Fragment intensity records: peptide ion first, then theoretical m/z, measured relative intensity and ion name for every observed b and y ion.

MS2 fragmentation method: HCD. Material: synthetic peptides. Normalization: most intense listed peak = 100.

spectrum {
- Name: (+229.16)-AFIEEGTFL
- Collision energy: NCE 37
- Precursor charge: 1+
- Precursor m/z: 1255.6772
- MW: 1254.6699
|Mass|I(rel)|ion|
|---|---|---|
|279.17|2|y2+|
|301.21|85|b1+|
|448.28|100|b2+|
|561.36|31|b3+|
|690.40|28|b4+|
|819.45|11|b5+|
|876.47|9|b6+|
|977.51|3|b7+|
}

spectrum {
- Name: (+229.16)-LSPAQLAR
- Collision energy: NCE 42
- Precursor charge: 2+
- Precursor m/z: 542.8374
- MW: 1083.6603
|Mass|I(rel)|ion|
|---|---|---|
|175.12|100|y1+|
|246.16|8|y2+|
|343.25|32|b1+|
|359.24|7|y3+|
|430.29|50|b2+|
|487.30|6|y4+|
|527.34|3|b3+|
|558.34|3|y5+|
|598.38|39|b4+|
|655.39|24|y6+|
|726.43|50|b5+|
|742.42|28|y7+|
|839.52|7|b6+|
|910.56|8|b7+|
}

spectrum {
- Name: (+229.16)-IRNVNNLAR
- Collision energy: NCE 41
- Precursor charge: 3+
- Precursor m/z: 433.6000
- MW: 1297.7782
|Mass|I(rel)|ion|
|---|---|---|
|175.12|100|y1+|
|246.16|30|y2+|
|250.18|19|b2++|
|307.20|15|b3++|
|343.25|33|b1+|
|356.74|10|b4++|
|359.24|21|y3+|
|413.76|45|b5++|
|470.78|85|b6++|
|473.28|30|y4+|
|527.32|7|b7++|
|587.33|44|y5+|
|686.39|19|y6+|
|800.44|30|y7+|
|826.51|8|b5+|
|940.55|24|b6+|
}

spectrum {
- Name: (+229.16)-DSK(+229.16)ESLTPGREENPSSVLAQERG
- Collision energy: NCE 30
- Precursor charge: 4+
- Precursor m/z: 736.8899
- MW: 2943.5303
|Mass|I(rel)|ion|
|---|---|---|
|232.14|50|y2+|
|345.20|50|b1+|
|459.77|50|b4++|
|560.28|50|y5+|
|596.66|100|b12+++|
|610.35|100|b7++|
|634.67|100|b13+++|
|673.36|50|y6+|
|725.04|100|b16+++|
|758.07|100|b17+++|
|795.76|50|b18+++|
|1043.55|50|y10+|
}

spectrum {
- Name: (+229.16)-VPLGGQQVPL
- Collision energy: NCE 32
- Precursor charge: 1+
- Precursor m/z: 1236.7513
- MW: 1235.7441
|Mass|I(rel)|ion|
|---|---|---|
|229.15|7|y2+|
|329.24|67|b1+|
|426.29|5|b2+|
|539.38|16|b3+|
|596.40|10|b4+|
|653.42|10|b5+|
|781.48|27|b6+|
|908.52|16|y9+|
|909.54|100|b7+|
|1008.60|78|b8+|
}

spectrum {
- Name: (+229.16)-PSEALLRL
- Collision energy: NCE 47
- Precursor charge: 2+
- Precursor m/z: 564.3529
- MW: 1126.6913
|Mass|I(rel)|ion|
|---|---|---|
|132.10|5|y1+|
|288.20|16|y2+|
|401.29|8|y3+|
|414.26|10|b2+|
|498.81|3|b7++|
|514.37|3|y4+|
|543.30|73|b3+|
|585.41|17|y5+|
|614.33|100|b4+|
|714.45|3|y6+|
|727.42|45|b5+|
|801.48|5|y7+|
}

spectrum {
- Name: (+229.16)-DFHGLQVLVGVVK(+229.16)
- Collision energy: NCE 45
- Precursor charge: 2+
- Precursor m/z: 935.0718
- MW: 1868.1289
|Mass|I(rel)|ion|
|---|---|---|
|345.20|100|b1+|
|376.28|48|y1+|
|475.34|21|y2+|
|492.27|35|b2+|
|513.78|3|b7++|
|574.41|5|y3+|
|629.32|28|b3+|
|631.43|16|y4+|
|686.35|39|b4+|
|730.50|8|y5+|
|799.43|22|b5+|
|843.59|5|y6+|
|927.49|28|b6+|
|942.65|3|y7+|
|1026.56|9|b7+|
|1139.64|5|b8+|
}

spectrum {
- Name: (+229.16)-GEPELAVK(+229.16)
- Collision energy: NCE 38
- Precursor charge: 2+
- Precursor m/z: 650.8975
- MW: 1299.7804
|Mass|I(rel)|ion|
|---|---|---|
|287.19|21|b1+|
|376.28|68|y1+|
|416.23|100|b2+|
|443.28|2|y6++|
|475.34|30|y2+|
|513.29|5|b3+|
|546.38|31|y3+|
|642.33|38|b4+|
|659.47|19|y4+|
|755.41|27|b5+|
|788.51|4|y5+|
|826.45|35|b6+|
|885.56|65|y6+|
|925.52|19|b7+|
|1014.60|3|y7+|
}

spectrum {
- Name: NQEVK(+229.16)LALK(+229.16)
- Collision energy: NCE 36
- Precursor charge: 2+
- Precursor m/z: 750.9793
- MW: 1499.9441
|Mass|I(rel)|ion|
|---|---|---|
|243.11|23|b2+|
|372.15|22|b3+|
|376.28|100|y1+|
|471.22|6|b4+|
|489.36|31|y2+|
|515.87|16|y5++|
|560.40|39|y3+|
|565.41|33|y6++|
|629.93|30|y7++|
|673.48|37|y4+|
|693.96|13|y8++|
|828.48|42|b5+|
|941.56|36|b6+|
|1012.60|32|b7+|
|1030.74|22|y5+|
|1125.68|22|b8+|
|1129.81|9|y6+|
|1258.85|8|y7+|
}

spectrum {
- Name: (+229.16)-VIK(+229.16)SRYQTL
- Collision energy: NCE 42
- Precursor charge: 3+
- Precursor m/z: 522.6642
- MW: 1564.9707
|Mass|I(rel)|ion|
|---|---|---|
|132.10|43|y1+|
|233.15|41|y2+|
|329.24|87|b1+|
|400.29|100|b3++|
|442.32|28|b2+|
|443.81|37|b4++|
|521.86|7|b5++|
|562.83|24|y7++|
|603.39|57|b6++|
|619.38|37|y8++|
|667.42|2|b7++|
|680.37|7|y5+|
|767.40|13|y6+|
|1124.66|7|y7+|
|1237.75|9|y8+|
}

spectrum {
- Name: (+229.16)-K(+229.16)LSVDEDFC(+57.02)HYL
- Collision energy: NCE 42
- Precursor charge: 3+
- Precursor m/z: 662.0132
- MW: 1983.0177
|Mass|I(rel)|ion|
|---|---|---|
|294.22|5|b1++|
|295.17|3|y2+|
|350.76|4|b2++|
|394.28|12|b3++|
|432.22|2|y3+|
|443.81|6|b4++|
|501.32|40|b5++|
|565.84|10|b6++|
|623.36|100|b7++|
|696.89|8|b8++|
|700.51|2|b2+|
|787.54|1|b3+|
|1001.64|3|b5+|
|1245.71|6|b7+|
}

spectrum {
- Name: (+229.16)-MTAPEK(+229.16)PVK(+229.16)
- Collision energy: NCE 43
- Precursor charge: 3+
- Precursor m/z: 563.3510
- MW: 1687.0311
|Mass|I(rel)|ion|
|---|---|---|
|361.21|43|b1+|
|376.28|56|y1+|
|462.26|47|b2+|
|465.33|24|y4++|
|475.34|10|y2+|
|529.85|2|y5++|
|533.30|46|b3+|
|558.83|19|b6++|
|572.40|100|y3+|
|578.38|48|y6++|
|607.35|3|b7++|
|613.90|12|y7++|
|630.35|2|b4+|
|656.89|6|b8++|
|664.42|11|y8++|
|759.39|15|b5+|
|929.65|3|y4+|
|1116.65|1|b6+|
|1155.75|5|y6+|
}

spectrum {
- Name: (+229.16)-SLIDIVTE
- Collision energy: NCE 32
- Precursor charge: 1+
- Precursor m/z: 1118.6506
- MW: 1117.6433
|Mass|I(rel)|ion|
|---|---|---|
|317.20|10|b1+|
|430.29|23|b2+|
|543.37|18|b3+|
|658.40|100|b4+|
|771.48|41|b5+|
|870.55|26|b6+|
|971.60|6|b7+|
}

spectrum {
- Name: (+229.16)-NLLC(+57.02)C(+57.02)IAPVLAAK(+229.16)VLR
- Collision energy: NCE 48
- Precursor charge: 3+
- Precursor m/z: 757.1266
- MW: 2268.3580
|Mass|I(rel)|ion|
|---|---|---|
|175.12|25|y1+|
|288.20|5|y2+|
|344.21|66|b1+|
|387.27|5|y3+|
|443.81|1|y6++|
|457.30|100|b2+|
|500.35|10|y7++|
|570.38|70|b3+|
|598.41|7|y9++|
|633.93|2|y10++|
|730.41|28|b4+|
|744.53|2|y4+|
|815.57|4|y5+|
|886.60|7|y6+|
|890.44|16|b5+|
|999.69|7|y7+|
|1003.53|3|b6+|
|1074.56|4|b7+|
|1098.76|3|y8+|
|1195.81|16|y9+|
|1266.85|5|y10+|
}